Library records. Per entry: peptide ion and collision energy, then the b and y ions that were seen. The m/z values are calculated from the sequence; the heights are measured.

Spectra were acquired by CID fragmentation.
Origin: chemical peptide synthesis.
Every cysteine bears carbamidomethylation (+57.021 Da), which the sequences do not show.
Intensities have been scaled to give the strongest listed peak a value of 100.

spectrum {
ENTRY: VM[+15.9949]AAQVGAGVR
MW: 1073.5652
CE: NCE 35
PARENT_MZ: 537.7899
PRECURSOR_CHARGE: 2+
peak_mz	RelativeIntensity	Annotation
175.119	4	y1
230.137	6	y5 2+
247.111	23	b2
274.187	2	y2
318.148	17	b3
331.209	12	y3
343.701	1	y7 2+
379.219	1	y8 2+
389.185	14	b4
402.246	7	y4
414.738	1	y9 2+
459.267	49	y5
488.256	27	y10 2+
517.244	13	b5
558.336	29	y6
616.312	19	b6
673.334	3	b7
686.394	38	y7
744.371	6	b8
757.432	28	y8
801.392	2	b9
828.469	100	y9
900.461	8	b10
975.504	1	y10
}

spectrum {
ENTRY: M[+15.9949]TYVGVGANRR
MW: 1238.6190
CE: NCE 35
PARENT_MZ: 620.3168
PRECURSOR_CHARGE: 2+
peak_mz	RelativeIntensity	Annotation
175.119	22	y1
249.090	69	b2
287.164	4	y5 2+
331.220	10	y2
365.209	28	y7 2+
412.154	71	b3
414.744	14	y8 2+
445.263	18	y3
496.275	66	y9 2+
511.222	100	b4
516.300	9	y4
533.261	34	b10 2+
546.799	59	y10 2+
568.244	44	b5
573.322	53	y5
667.312	23	b6
672.390	30	y6
724.333	10	b7
729.411	63	y7
795.371	10	b8
828.480	34	y8
909.413	4	b9
991.543	3	y9
1065.515	71	b10
1092.591	96	y10
}

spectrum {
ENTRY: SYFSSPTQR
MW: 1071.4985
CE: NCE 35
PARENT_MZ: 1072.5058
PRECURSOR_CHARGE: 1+
peak_mz	RelativeIntensity	Annotation
303.178	2	y2
398.171	15	b3
404.225	8	y3
485.203	2	b4
501.278	100	y4
572.235	14	b5
588.310	93	y5
675.342	40	y6
770.336	6	b7
822.410	45	y7
898.394	19	b8
985.474	9	y8
}

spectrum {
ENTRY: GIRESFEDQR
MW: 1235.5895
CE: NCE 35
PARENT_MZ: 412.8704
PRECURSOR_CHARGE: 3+
peak_mz	RelativeIntensity	Annotation
152.092	1	y2 2+
164.111	1	b3 2+
171.113	5	b2
175.119	9	y1
209.606	6	y3 2+
228.632	1	b4 2+
272.148	8	b5 2+
274.127	14	y4 2+
303.178	88	y2
327.214	16	b3
345.682	45	b6 2+
347.661	20	y5 2+
391.177	4	y6 2+
410.203	1	b7 2+
418.204	47	y3
455.699	1	y7 2+
456.257	8	b4
467.717	34	b8 2+
531.746	4	b9 2+
533.749	48	y8 2+
543.289	17	b5
547.247	100	y4
590.291	1	y9 2+
690.357	29	b6
694.315	6	y5
781.348	1	y6
819.400	3	b7
934.427	1	b8
}

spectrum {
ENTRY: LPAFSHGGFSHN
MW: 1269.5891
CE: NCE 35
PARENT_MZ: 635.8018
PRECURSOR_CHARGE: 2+
peak_mz	RelativeIntensity	Annotation
211.144	2	b2
270.120	4	y2
282.181	4	b3
355.685	1	b7 2+
357.152	5	y3
378.165	2	y7 2+
384.195	1	b8 2+
421.681	2	y8 2+
429.250	6	b4
495.215	12	y9 2+
501.246	3	b10 2+
504.220	10	y4
516.282	3	b5
530.733	27	y10 2+
561.242	15	y5
569.775	70	b11 2+
579.260	100	y11 2+
618.263	53	y6
653.341	8	b6
710.362	4	b7
755.322	16	y7
767.383	3	b8
842.354	22	y8
914.452	11	b9
989.422	16	y9
1001.484	9	b10
1060.459	14	y10
1138.543	3	b11
1157.512	2	y11
}

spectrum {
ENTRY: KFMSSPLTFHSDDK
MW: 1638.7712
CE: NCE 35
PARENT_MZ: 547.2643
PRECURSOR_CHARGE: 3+
peak_mz	RelativeIntensity	Annotation
204.109	1	b3 2+
262.140	32	y2
276.171	2	b2
301.132	2	y5 2+
339.668	3	b6 2+
374.667	2	y6 2+
377.167	1	y3
396.210	1	b7 2+
407.211	1	b3
425.190	2	y7 2+
446.733	2	b8 2+
464.199	7	y4
494.243	1	b4
520.268	1	b9 2+
530.259	6	y9 2+
573.775	4	y10 2+
581.275	6	b5
588.797	4	b10 2+
601.258	9	y5
617.291	11	y11 2+
632.313	1	b11 2+
678.328	2	b6
682.811	28	y12 2+
689.827	100	b12 2+
747.340	22	b13 2+
748.326	12	y6
756.345	66	y13 2+
791.412	5	b7
849.374	9	y7
892.460	3	b8
962.458	1	y8
1039.528	2	b9
1059.510	4	y9
1146.543	1	y10
1176.587	1	b10
1233.575	2	y11
1364.615	1	y12
}

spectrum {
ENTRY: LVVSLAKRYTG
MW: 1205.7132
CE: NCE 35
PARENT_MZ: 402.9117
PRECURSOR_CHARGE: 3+
peak_mz	RelativeIntensity	Annotation
177.087	1	y2
213.160	94	b2
248.629	1	y4 2+
312.228	4	b3
312.677	4	y5 2+
340.150	1	y3
348.195	4	y6 2+
356.242	1	b7 2+
404.737	1	y7 2+
448.253	63	y8 2+
496.251	1	y4
512.344	1	b5
547.322	100	y10 2+
566.348	1	b10 2+
583.381	1	b6
624.346	2	y5
695.383	1	y6
808.468	1	y7
895.500	1	y8
}